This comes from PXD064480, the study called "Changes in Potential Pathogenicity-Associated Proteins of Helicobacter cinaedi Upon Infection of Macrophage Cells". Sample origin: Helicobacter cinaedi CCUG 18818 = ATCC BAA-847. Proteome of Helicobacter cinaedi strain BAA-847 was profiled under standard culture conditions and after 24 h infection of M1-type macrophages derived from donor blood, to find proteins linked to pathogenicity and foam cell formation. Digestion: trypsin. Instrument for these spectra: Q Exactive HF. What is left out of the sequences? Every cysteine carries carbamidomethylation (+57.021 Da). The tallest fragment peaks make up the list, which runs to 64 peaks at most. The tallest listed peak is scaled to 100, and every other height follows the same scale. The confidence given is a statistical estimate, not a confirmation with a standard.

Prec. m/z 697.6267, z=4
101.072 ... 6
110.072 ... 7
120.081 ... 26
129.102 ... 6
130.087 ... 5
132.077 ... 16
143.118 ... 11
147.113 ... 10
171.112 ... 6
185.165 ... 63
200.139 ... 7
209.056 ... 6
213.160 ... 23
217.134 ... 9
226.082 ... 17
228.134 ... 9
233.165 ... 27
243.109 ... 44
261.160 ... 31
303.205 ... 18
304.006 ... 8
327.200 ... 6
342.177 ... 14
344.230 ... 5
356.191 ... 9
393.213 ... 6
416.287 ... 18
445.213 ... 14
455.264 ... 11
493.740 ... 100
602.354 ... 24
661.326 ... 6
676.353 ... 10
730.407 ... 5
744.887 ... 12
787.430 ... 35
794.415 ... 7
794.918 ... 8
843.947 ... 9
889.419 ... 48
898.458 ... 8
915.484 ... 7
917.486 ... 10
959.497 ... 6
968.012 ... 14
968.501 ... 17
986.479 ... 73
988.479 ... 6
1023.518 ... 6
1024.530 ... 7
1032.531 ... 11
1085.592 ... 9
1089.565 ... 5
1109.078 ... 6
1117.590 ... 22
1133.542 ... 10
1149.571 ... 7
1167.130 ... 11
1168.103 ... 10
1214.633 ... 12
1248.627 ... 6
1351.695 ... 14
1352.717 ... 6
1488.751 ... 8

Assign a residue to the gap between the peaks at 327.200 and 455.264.
The observed gap, 128.064, agrees with the residue mass of glutamine (Q), 128.059.

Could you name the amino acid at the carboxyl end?
Lysine (K).

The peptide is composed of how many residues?
Length: 26 residues.

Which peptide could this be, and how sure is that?
VLNQVGLETFVVHHEVAQGQGEIGVK - 99%

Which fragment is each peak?
101.072 [imm Q], 110.072 [imm H], 120.081 [imm F], 129.102 [y1-H2O], 130.087 [y1-NH3], 143.118 [internal GL-CO], 147.113 [y1], 171.112 [internal GL], 185.165 [a2], 200.139 [internal LN-CO], 213.160 [b2], 228.134 [internal LN], 243.109 [internal NQ], 303.205 [y3], 327.200 [b3], 342.177 [internal NQV], 356.191 [internal LNQ], 416.287 [y4], 455.264 [b4], 602.354 [y6], 676.353 [y13²⁺], 730.407 [y7], 744.887 [y14²⁺], 787.430 [y8], 794.415 [y15²⁺], 794.918 [y15²⁺ isotope], 843.947 [y16²⁺], 898.458 [y9-NH3], 915.484 [y9], 917.486 [y17²⁺], 959.497 [y18-NH3²⁺], 968.012 [y18²⁺], 968.501 [y10-H2O], 1023.518 [y19-H2O²⁺], 1032.531 [y19²⁺], 1085.592 [y11], 1109.078 [y21-NH3²⁺], 1117.590 [y21²⁺], 1167.130 [y22²⁺], 1214.633 [y12], 1351.695 [y13], 1488.751 [y14]

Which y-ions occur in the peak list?
y1, y3, y4, y6, y7, y8, y9, y11, y12, y13, y14, y15, y16, y17, y18, y19, y21 and y22.

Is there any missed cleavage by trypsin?
None present.

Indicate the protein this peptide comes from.
Glutamine synthetase (glnA, A0ABN0BC61), residues 220 to 245.